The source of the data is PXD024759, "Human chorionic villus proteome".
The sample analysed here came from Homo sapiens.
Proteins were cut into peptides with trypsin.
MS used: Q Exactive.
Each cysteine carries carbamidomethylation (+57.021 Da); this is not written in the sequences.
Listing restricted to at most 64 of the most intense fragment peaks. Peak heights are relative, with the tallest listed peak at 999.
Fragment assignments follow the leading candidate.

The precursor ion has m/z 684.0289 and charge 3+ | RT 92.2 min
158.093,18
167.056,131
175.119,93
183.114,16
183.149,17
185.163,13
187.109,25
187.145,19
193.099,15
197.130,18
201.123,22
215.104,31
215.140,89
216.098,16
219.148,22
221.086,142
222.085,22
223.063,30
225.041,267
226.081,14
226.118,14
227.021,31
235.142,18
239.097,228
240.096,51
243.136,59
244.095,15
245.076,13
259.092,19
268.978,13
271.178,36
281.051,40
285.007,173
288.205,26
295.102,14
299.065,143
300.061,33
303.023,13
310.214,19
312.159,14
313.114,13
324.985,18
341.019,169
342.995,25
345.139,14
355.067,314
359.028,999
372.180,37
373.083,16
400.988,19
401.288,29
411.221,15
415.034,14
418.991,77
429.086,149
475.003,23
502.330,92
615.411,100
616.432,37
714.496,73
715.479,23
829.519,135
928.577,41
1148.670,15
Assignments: 158.093 is y1-NH3, 175.119 is y1, 215.140 is a2, 243.136 is b2, 271.178 is y2-NH3, 288.205 is y2, 372.180 is b3, 401.288 is y3, 502.330 is y4, 615.411 is y5, 714.496 is y6, 829.519 is y7, 928.577 is y8, 1148.670 is y10
What it could be: {"LEEVTNESGYVDVLTLLR": "99%"}
Elemental formula: C90H148N22O32; Monoisotopic mass: 2049.0630 Da; Error: +0.9 ppm; Explained intensity: 19%; Bonds covered: 11 of 17; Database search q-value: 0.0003; From protein: Aromatase (CYP19A1, P11511); Location: 175-192; Observed mass: 2049.065 Da; Order not shown by the fragments: L1-E2, V4-S8, G9-Y10